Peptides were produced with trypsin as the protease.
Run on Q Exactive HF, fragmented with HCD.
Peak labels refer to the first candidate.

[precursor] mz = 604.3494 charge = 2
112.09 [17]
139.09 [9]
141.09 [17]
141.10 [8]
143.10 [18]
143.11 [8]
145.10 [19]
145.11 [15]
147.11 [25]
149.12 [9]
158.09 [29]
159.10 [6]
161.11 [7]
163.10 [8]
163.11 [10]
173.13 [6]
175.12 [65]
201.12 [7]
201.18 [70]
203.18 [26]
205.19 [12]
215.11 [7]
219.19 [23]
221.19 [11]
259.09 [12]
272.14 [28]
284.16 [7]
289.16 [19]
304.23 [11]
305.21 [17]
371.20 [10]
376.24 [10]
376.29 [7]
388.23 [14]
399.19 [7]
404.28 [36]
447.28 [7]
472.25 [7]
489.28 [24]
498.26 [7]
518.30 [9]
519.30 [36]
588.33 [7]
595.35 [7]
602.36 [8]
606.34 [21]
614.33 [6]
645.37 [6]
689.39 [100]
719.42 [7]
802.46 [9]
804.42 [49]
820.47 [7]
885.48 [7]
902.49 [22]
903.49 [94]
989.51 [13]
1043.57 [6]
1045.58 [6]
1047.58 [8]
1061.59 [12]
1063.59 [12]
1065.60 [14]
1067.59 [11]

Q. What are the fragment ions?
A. 112.09 = immonium R-NH3 | 158.09 = y1-NH3+ | 173.13 = int. SI-CO | 175.12 = y1+ | 201.12 = int. SI | 215.11 = y2-NH3+ | 272.14 = y3-NH3+ | 289.16 = y3+ | 371.20 = y4-NH3+ | 376.29 = a1+ | 388.23 = y4+ | 404.28 = b1+ | 472.25 = y5-NH3+ | 489.28 = y5+ | 519.30 = b2+ | 588.33 = b3-H2O+ | 595.35 = precursor-H2O++ | 602.36 = y6+ | 606.34 = b3+ | 689.39 = y7+ | 719.42 = b4+ | 802.46 = b5-H2O+ | 804.42 = y8+ | 820.47 = b5+

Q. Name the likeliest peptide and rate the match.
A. [iTRAQ8plex]-VDSITVGGR [high]